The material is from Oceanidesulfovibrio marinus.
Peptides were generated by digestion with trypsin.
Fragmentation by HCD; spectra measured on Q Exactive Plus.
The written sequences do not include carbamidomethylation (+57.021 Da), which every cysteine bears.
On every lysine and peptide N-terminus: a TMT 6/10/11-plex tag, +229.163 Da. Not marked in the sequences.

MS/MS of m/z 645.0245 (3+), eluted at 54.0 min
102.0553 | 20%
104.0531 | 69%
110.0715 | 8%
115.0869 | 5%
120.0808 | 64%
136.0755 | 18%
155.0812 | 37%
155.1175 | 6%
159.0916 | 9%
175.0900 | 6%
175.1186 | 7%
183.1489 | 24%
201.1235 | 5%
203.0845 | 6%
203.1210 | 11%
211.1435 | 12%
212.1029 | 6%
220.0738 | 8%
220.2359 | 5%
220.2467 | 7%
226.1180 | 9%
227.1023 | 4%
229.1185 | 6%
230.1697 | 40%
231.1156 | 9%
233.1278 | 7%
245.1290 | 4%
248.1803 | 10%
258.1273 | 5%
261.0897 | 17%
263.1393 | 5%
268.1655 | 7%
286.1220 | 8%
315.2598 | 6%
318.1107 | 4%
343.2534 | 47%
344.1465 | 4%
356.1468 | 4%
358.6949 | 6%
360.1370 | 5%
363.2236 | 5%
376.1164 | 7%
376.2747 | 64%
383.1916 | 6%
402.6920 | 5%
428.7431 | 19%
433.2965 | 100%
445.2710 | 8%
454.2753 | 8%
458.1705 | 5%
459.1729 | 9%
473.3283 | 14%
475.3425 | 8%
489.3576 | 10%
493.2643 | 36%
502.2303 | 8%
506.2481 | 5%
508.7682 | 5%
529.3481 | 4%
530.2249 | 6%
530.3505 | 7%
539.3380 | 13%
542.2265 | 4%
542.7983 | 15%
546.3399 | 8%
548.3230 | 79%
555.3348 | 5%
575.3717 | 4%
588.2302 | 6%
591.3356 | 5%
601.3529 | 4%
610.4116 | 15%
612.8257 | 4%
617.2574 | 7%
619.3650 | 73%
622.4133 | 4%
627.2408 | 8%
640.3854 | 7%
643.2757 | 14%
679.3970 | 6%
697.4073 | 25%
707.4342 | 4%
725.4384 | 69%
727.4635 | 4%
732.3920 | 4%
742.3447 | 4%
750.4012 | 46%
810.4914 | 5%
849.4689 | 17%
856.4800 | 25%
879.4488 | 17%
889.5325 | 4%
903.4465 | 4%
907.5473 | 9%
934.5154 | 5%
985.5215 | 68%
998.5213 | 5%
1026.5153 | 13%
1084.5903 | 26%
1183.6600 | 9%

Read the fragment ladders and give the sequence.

Converting the precursor at m/z 645.0245 (3+) to neutral mass gives 1932.052 Da.

y ladder (C-terminus first), start = water + proton (19.018):
y1 376.2747: +357.2569 = K(+229.16)
y2 433.2965: +57.0218 = G
y3 548.3230: +115.0265 = D
y4 619.3650: +71.0420 = A
y5 750.4012: +131.0362 = M
y6 849.4689: +99.0677 = V
Mass difference, last y ion to MH+: 1083.59 = an open gap

Here is the b series, read from the N-terminus and starting from a proton (1.007):
b1 343.2534: +342.2461 = L/I with the terminal +229.16
b? 610.4116: +267.1582 = an open gap
b? 725.4384: +115.0268 = D
b? 856.4800: +131.0416 = M
b? 985.5215: +129.0415 = E
b? 1084.5903: +99.0688 = V
b? 1183.6600: +99.0697 = V

These singly charged ions give only part of the sequence: L[267.1582 Da]DMEVVMADGK. Any L could be I.

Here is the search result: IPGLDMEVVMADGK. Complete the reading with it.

The gap of 267.1582 is PGL, calculated 267.158.
Its calculated mass is 1932.047 Da, and the precursor gives 1932.052.

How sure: almost certain, 99%
What each peak is:
102.0553,Imm-E
104.0531,Imm-M
155.0812,int PG
175.0900,int MA-CO
201.1235,int LD-CO
203.0845,int MA
203.1210,int VM-CO
229.1185,int LD
230.1697,cleaved tag
231.1156,int VM
261.0897,int ME
268.1655,int PGL
315.2598,a1
318.1107,int MAD
343.2534,b1
376.1164,int DME
376.2747,y1
383.1916,int PGLD
433.2965,y2
548.3230,y3
601.3529,y4-H2O
610.4116,b4
619.3650,y4
643.2757,int PGLDME
707.4342,b5-H2O
725.4384,b5
732.3920,y5-H2O
750.4012,y5
849.4689,y6
856.4800,b6
985.5215,b7
1084.5903,b8
1183.6600,b9